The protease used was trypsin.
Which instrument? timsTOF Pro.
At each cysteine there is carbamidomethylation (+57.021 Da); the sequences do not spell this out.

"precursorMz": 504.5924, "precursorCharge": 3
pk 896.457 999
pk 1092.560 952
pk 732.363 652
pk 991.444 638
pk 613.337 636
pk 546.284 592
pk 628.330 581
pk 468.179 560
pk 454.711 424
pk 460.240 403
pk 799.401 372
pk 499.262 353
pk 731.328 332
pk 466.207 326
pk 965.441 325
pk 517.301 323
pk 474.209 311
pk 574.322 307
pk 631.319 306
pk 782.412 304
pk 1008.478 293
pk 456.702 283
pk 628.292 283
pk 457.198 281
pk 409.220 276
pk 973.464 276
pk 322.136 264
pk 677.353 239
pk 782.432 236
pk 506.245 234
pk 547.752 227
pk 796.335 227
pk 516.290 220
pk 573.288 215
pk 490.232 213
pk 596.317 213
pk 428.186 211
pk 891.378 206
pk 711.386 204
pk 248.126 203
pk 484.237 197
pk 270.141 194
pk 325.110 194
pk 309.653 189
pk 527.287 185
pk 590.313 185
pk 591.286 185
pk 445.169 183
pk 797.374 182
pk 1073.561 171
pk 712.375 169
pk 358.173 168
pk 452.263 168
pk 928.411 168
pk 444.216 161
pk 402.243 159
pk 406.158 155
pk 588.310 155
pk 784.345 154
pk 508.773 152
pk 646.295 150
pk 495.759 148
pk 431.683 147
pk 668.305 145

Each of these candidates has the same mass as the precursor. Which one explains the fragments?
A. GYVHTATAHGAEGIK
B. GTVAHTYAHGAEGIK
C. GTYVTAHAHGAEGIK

C: GTYVTAHAHGAEGIK.

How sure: firm, 99%
Matched peaks:
322.136  b3
460.240  y9++
495.759  y10++
517.301  y5
546.284  y11++
574.322  y6
677.353  y13++
711.386  y7
782.412  y8
1073.561  y11-H2O